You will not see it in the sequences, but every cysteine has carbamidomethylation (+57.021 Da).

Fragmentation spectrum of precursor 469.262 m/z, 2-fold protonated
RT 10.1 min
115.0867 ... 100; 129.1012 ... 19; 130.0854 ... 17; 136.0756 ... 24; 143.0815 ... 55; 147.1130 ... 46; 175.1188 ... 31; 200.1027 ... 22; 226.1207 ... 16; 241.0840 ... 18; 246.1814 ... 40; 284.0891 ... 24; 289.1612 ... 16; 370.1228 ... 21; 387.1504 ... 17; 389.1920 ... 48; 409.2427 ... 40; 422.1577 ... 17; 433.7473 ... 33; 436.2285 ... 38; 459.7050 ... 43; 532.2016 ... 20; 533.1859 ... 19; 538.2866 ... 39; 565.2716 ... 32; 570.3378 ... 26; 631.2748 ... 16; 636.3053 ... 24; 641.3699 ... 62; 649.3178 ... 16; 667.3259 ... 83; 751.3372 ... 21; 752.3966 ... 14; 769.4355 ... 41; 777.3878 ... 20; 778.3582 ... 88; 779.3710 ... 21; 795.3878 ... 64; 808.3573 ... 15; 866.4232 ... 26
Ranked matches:
#1 APQAGQPLR - very high, 99%
Modified residues: none
Formula: C40H68N14O12
Monoisotopic mass: 936.5141 Da
Intensity explained: 14%
Cleavages seen: 5 of 8
Protein: Sulfurtransferase (MPST, A0A3Q1M9D2)
Residues: 304-312
Organism: Bos taurus
Explained peaks: [(175.1188, "y1"), (433.7473, "y8^2"), (570.3378, "y5"), (641.3699, "y6"), (769.4355, "y7")]
Probable second peptide in the scan: AAQEEYVK, charge 2, m/z 469.23; its peaks: b2 143.0815, y1 147.1130, y2 246.1814, y3 409.2427, y4 538.2866, y6 795.3878, y7 866.4232

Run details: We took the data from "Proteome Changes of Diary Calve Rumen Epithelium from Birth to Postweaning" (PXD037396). Species of origin: Bos taurus. The sample: strain: Holstein; material: rumen epithelium. Protease: trypsin. MS instrument: Q Exactive HF | fragmentation: HCD.